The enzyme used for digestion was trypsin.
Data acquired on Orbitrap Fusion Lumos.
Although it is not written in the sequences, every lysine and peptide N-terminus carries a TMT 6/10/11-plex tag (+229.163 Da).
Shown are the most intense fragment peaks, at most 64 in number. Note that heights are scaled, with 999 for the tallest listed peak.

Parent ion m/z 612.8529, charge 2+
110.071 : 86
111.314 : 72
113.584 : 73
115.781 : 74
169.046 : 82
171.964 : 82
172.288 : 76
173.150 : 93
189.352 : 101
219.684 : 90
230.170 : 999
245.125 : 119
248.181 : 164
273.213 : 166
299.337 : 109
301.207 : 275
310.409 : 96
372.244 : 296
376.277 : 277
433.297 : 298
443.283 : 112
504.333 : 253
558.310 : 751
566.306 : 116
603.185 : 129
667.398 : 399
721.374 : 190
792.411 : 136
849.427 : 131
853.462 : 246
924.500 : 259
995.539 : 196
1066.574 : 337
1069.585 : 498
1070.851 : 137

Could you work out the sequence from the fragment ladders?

Precursor record: m/z 612.8529 | charge 2+ | neutral mass 1223.691 Da.

From a start of water plus a proton (19.018), the y ions read from the C-terminal end:
y1 376.277: +357.259 = K(+229.16)
y2 433.297: +57.020 = G
y3 504.333: +71.036 = A
y4 667.398: +163.065 = Y
y? 853.462: +186.064 = a mass that would fit W, or A + D, or E + G
y? 924.500: +71.038 = A
Difference between MH+ and the last y ion: 300.20 = A with the terminal +229.16

Start at 1.007 (a proton) and follow the b series from the N-terminus:
b1 301.207: +300.200 = A with the terminal +229.16
b2 372.244: +71.037 = A
b3 443.283: +71.039 = A
b4 558.310: +115.027 = D
b5 721.374: +163.064 = Y
b6 792.411: +71.037 = A
b7 849.427: +57.016 = G
Gap from the last b ion to MH+ - H2O: 357.26 = K(+229.16)

Assigned peptide AAADYAGK, theoretical mass 1223.692 Da.

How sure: 99%
Interpreted peaks: 230.170 = intact tag; 273.213 = a1; 301.207 = b1; 372.244 = b2; 376.277 = y1; 433.297 = y2; 443.283 = b3; 504.333 = y3; 558.310 = b4; 667.398 = y4; 721.374 = b5; 792.411 = b6; 849.427 = b7; 853.462 = y6; 924.500 = y7